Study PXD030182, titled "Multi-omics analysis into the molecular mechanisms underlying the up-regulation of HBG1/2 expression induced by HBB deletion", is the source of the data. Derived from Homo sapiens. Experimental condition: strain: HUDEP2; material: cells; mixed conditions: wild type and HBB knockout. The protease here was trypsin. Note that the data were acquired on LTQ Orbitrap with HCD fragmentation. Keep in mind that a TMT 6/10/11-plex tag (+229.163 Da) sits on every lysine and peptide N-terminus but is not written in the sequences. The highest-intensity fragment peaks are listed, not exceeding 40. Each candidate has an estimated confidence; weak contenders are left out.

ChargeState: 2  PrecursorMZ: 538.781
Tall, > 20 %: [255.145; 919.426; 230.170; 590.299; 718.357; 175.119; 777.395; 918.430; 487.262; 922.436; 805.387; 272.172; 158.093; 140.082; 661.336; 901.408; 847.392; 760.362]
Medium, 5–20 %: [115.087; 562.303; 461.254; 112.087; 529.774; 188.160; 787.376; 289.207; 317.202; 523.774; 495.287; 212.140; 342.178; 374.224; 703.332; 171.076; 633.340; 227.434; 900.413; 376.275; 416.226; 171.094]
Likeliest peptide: SGSEAGSPR - very high, 99%
Modified residues: only the fixed ones
Calculated mass: 1075.5461 Da
Bond coverage: 8 of 8
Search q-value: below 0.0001
Protein: RNA polymerase-associated protein CTR9 homolog (CTR9, Q6PD62)
Location: 1066-1074
Species: Homo sapiens
Neutral mass: 1075.547 Da
Order taken from the database: none
Marked peaks: 112.087 [immonium R-NH3] | 158.093 [y1-NH3] | 175.119 [y1] | 230.170 [tag ion] | 255.145 [y2-NH3] | 272.172 [y2] | 289.207 [a1] | 317.202 [b1] | 342.178 [y3-NH3] | 374.224 [b2] | 416.226 [y4] | 461.254 [b3] | 487.262 [y5] | 529.774 [precursor-H2O++] | 562.303 [a4] | 590.299 [b4] | 633.340 [a5] | 661.336 [b5] | 703.332 [y7] | 718.357 [b6] | 760.362 [y8] | 777.395 [a7] | 787.376 [b7-H2O] | 805.387 [b7]